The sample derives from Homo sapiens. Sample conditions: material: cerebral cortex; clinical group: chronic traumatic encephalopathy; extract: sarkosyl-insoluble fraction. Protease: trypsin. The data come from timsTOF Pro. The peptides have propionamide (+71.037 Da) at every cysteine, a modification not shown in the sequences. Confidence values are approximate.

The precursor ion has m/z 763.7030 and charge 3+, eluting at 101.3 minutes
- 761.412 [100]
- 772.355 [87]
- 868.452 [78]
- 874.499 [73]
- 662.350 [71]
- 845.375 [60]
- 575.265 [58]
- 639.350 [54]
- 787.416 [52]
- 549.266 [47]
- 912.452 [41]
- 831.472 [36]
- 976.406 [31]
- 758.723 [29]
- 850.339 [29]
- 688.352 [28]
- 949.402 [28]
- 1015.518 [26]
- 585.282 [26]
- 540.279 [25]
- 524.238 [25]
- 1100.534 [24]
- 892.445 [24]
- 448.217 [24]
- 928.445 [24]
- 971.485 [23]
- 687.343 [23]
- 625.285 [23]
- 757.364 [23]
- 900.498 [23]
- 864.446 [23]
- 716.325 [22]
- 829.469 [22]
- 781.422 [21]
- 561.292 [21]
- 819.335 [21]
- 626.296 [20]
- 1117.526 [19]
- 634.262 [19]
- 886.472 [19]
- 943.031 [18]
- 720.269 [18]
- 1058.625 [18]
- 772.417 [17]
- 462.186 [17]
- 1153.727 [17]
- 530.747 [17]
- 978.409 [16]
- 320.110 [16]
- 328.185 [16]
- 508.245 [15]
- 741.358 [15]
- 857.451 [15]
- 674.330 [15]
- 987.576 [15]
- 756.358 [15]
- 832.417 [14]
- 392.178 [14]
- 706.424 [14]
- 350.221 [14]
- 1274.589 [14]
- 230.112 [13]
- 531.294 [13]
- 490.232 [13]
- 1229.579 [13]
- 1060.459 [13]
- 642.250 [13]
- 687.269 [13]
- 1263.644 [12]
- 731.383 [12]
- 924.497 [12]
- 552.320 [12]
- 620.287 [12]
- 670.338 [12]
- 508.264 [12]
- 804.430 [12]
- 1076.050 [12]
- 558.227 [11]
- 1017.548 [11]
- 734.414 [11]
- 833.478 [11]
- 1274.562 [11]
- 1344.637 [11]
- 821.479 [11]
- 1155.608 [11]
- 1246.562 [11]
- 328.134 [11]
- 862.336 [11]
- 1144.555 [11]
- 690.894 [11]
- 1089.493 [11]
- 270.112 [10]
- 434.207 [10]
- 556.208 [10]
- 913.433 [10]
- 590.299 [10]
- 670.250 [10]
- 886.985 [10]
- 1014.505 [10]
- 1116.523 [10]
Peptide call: DVLQEMEMLNAFSTTIHVPN
Probability: 99%
Alternative assignments: -
Formula: C99H157N25O33S2 | Explained intensity: 18% | Protein match: Vesicle-fusing ATPase (NSF, P46459) | Protein's organism: Homo sapiens | Order not fixed by the main ion series: D1-L3, Q4-E5, N10-A11, T14-V18, P19-N20
Identified fragments:
y2: 230.112
y7: 781.422
y8: 868.452
y9: 1015.518
y9++: 508.264
b3: 328.185
b5: 585.282
b6: 716.325
b7: 845.375
b8: 976.406
b9: 1089.493
b11: 1274.589
y6-H2O: 662.350